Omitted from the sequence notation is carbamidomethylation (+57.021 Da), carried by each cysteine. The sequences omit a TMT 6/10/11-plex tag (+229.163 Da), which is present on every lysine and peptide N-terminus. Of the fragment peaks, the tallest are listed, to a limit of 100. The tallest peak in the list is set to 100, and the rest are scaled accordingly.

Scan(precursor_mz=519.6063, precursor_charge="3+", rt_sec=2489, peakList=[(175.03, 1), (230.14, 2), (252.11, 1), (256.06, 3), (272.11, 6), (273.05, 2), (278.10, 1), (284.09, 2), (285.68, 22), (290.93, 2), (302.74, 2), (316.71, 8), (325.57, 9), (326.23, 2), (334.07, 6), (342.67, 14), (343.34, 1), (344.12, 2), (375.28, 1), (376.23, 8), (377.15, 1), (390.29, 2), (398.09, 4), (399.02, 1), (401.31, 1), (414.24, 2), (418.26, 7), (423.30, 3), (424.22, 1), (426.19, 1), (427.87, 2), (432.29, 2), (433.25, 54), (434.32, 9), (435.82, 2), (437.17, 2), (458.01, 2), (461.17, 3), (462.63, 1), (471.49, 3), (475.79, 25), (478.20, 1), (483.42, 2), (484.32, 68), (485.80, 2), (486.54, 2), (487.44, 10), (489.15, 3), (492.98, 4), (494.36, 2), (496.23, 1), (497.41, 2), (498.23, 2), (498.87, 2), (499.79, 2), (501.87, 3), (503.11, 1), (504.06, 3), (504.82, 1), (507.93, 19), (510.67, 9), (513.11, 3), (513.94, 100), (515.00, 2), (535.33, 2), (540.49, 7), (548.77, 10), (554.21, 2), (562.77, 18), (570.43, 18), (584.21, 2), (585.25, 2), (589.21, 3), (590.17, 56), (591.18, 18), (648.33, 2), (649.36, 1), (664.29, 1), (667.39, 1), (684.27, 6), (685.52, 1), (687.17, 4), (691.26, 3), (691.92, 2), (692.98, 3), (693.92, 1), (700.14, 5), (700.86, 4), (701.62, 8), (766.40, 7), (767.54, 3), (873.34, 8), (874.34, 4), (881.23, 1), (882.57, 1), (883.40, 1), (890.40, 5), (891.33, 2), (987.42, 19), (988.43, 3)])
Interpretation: CAEPWNHGK
How sure: 0.99
Could also be: none
Modifications: only the fixed ones
Precursor mass error: -0.0 ppm
Cleavages seen: 7 of 8
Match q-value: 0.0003
Species: Homo sapiens
Fragment matches: 376.23 y1 | 433.25 y2 | 570.43 y3 | 285.68 y3^2 | 684.27 y4 | 342.67 y4^2 | 435.82 y5^2 | 484.32 y6^2 | 548.77 y7^2 | 461.17 b2 | 590.17 b3 | 873.34 b5 | 437.17 b5^2 | 987.42 b6 | 562.77 b7^2 | 513.94 parent-H2O^3 | 377.15 y1 isotope | 434.32 y2 isotope | 874.34 b5 isotope | 988.43 b6 isotope

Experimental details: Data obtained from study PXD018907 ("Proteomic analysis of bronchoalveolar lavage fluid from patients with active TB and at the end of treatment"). Organism of origin: Homo sapiens. Conditions of this sample: material: bronchoalveolar lavage fluid supernatant; mixed groups: active TB pretreatment and end of treatment in one TMT set; extract: albumin and IgG depleted, C18 StageTip fractionated peptides; fraction: fraction 4. Proteins were proteolysed with trypsin. These are CID spectra acquired on Orbitrap Fusion Lumos. Fragments were measured at unit resolution, so match them within 0.5 m/z.